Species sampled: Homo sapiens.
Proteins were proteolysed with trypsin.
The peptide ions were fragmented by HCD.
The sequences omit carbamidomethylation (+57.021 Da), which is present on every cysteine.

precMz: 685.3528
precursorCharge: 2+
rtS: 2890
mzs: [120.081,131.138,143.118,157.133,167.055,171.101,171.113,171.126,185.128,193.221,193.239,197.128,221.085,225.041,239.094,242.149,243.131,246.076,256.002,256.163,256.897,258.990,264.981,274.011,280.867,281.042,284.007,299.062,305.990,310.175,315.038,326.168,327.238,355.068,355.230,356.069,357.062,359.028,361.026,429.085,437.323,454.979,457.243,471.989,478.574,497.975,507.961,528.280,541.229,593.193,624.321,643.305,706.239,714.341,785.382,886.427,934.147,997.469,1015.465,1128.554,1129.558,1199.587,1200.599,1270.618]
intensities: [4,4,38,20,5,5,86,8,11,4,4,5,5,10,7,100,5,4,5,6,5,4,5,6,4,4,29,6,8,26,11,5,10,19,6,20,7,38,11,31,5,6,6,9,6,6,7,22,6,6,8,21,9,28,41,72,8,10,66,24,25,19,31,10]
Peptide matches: {"VAALQ(+0.98)TAADAFYK": "99%"}
Modified residues: deamidation on Q5; Molecular formula: C63H96N14O20; Monoisotopic mass: 1368.6925 Da; Precursor error: -1.1 ppm; Bonds covered: 11 of 12; Species: Homo sapiens; Observed mass: 1368.691 Da; Order taken from the database: Y12-K13
Matched peaks: {"242.149": "b(3)", "171.113": "b(2)", "886.427": "y(8)", "1015.465": "y(9)", "785.382": "y(7)", "143.118": "a(2)", "714.341": "y(6)", "310.175": "y(2)", "1129.558": "y(10) isotope", "1128.554": "y(10)", "528.280": "y(4)", "643.305": "y(5)", "157.133": "internal AL-CO", "1199.587": "y(11)", "185.128": "internal AL", "1270.618": "y(12)", "327.238": "a(4)", "997.469": "y(9)-H2O", "457.243": "y(3)", "355.230": "b(4)", "256.163": "internal AAL", "243.131": "internal LQ(+0.98)", "120.081": "immonium F"}